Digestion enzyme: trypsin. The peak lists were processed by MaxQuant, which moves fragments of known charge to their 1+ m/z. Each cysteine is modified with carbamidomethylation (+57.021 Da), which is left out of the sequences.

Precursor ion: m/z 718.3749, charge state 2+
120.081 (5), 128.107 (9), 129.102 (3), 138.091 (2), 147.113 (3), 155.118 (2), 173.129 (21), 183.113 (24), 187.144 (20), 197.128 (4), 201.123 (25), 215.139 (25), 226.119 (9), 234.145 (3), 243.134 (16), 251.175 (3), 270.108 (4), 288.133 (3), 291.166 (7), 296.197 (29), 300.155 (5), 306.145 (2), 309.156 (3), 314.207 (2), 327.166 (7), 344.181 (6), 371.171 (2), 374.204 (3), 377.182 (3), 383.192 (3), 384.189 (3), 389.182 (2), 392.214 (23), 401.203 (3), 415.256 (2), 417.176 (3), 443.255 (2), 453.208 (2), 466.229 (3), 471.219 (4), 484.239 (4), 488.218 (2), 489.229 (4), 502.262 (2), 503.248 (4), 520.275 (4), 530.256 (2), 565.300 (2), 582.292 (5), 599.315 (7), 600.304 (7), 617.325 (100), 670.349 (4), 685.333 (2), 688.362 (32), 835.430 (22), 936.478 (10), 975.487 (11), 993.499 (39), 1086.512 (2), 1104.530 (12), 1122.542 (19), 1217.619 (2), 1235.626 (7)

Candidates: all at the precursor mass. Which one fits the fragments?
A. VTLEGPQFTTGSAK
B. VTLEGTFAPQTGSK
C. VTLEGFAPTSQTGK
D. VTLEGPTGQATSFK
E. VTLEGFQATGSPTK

VTLEGTFAPQTGSK, listed as B. Count the b and y ions that match: 8 for A, 15 for B, 9 for C, 8 for D and 8 for E.

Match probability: 99%
Fragment assignments: 147.113 is y1 | 234.145 is y2 | 291.166 is y3 | 392.214 is y4 | 520.275 is y5 | 617.325 is y6 | 688.362 is y7 | 835.430 is y8 | 936.478 is y9 | 993.499 is y10 | 1122.542 is y11 | 1235.626 is y12 | 201.123 is b2 | 314.207 is b3 | 443.255 is b4 | 129.102 is y1-H2O | 374.204 is y4-H2O | 502.262 is y5-H2O | 503.248 is y5-NH3 | 599.315 is y6-H2O | 600.304 is y6-NH3 | 670.349 is y7-H2O | 975.487 is y10-H2O | 1104.530 is y11-H2O | 1217.619 is y12-H2O | 183.113 is b2-H2O | 296.197 is b3-H2O | 173.129 is a2 | 415.256 is a4 | 187.144 is internal TL-CO | 197.128 is internal TL-H2O | 215.139 is internal TL | 226.119 is internal PQ | 243.134 is internal LE | 288.133 is internal GTF-H2O | 300.155 is internal LEG | 306.145 is internal GTF | 309.156 is internal PQT-H2O | 327.166 is internal PQT | 344.181 is internal TLE | 377.182 is internal GTFA | 384.189 is internal PQTG | 401.203 is internal TLEG | 471.219 is internal PQTGS | 120.081 is F immonium